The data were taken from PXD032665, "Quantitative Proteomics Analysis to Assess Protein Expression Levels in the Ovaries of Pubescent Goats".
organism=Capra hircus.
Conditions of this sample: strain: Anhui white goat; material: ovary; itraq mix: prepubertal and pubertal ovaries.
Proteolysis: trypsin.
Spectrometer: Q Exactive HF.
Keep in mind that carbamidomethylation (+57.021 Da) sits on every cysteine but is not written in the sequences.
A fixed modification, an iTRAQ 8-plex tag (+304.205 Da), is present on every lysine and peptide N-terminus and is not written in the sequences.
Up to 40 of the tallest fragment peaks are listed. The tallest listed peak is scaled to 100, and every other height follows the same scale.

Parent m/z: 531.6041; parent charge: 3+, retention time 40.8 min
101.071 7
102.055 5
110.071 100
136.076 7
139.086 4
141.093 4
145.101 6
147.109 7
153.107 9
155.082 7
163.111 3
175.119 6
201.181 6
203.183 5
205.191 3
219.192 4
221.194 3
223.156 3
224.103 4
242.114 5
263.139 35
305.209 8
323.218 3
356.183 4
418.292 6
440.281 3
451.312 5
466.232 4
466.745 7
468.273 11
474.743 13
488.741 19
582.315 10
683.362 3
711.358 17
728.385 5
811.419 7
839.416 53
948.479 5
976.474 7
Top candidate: YNEQHIPGSPF, very strong, 99%
Modified residues: only the fixed ones; Chemical formula: C66[13C]7H105N18[15N]O21; Precursor error: -2.1 ppm; Backbone bonds with an ion: 6 of 10; Species: Capra hircus; Neutral mass: 1591.790 Da; Cleavage: one end was not made by the enzyme; Residues the ladder does not order: I6-S9, P10-F11
Annotated peaks:
mz,ion
101.071,immonium Q
102.055,immonium E
110.071,immonium H
136.076,immonium Y
155.082,int(PG)
224.103,int(PGS-18)
242.114,int(PGS)
263.139,y2
305.209,intact tag
440.281,a1
468.273,b1
488.741,b5(2+)
582.315,b2
683.362,a3
711.358,b3
811.419,a4
839.416,b4
948.479,a5
976.474,b5